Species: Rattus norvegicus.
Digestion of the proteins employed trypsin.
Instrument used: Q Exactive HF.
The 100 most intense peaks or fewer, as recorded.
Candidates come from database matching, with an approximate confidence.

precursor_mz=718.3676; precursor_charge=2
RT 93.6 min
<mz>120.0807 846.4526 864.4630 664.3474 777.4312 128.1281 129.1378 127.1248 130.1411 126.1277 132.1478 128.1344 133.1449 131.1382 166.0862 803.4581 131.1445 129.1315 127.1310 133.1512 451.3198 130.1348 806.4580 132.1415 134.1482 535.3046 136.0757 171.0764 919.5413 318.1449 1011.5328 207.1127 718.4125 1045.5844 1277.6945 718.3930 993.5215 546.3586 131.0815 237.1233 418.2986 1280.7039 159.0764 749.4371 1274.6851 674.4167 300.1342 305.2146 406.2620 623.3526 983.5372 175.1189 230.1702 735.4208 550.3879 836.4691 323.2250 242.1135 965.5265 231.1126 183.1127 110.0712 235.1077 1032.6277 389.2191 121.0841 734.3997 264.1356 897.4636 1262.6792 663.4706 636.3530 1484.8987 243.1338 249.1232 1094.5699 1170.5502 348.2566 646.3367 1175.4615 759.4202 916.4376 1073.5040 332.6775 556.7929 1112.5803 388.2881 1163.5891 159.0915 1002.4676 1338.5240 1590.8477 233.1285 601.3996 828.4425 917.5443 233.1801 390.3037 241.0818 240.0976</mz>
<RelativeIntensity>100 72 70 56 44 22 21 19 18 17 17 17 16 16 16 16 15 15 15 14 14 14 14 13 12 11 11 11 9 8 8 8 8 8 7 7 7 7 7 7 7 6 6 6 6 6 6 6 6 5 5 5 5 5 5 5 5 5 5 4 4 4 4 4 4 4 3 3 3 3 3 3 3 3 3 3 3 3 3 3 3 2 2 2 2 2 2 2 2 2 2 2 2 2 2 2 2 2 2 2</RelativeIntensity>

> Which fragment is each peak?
{"120.0807": "F immonium", "121.0841": "F immonium+i", "126.1277": "reporter", "127.1248": "reporter", "127.1310": "reporter", "128.1281": "reporter", "128.1344": "reporter", "129.1315": "reporter", "129.1378": "reporter", "130.1348": "reporter", "130.1411": "reporter", "131.0815": "internal SA-CO", "131.1382": "reporter", "131.1445": "reporter", "132.1415": "reporter", "132.1478": "reporter", "133.1449": "reporter", "133.1512": "reporter", "134.1482": "reporter", "159.0764": "internal SA", "166.0862": "y1", "207.1127": "internal SF-CO", "231.1126": "internal FT-H2O", "235.1077": "internal SF", "237.1233": "y2", "243.1338": "internal EL", "249.1232": "internal FT", "305.2146": "cleaved tag", "406.2620": "b1", "535.3046": "b2", "636.3530": "a3", "646.3367": "b3-H2O", "664.3474": "b3", "749.4371": "a4", "759.4202": "b4-H2O", "777.4312": "b4", "836.4691": "a5", "846.4526": "b5-H2O", "864.4630": "b5", "983.5372": "a6", "993.5215": "b6-H2O", "1011.5328": "b6", "1094.5699": "b7-H2O", "1112.5803": "b7"}

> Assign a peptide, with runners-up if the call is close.
(+304.21)-TEELSFTSAF (99%)

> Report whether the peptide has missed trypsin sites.
No, none.

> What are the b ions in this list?
b1, b2, b3, b4, b5, b6 and b7.

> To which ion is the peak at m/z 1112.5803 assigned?
What appears at m/z 1112.5803 is b7, namely the first 7 residues (TEELSFT), charge 1+.

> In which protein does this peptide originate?
Protein arginine methyltransferase 8 (Prmt8, A0ABK0M8P3), residues 285 to 294 (other genes whose proteins hold it: 1).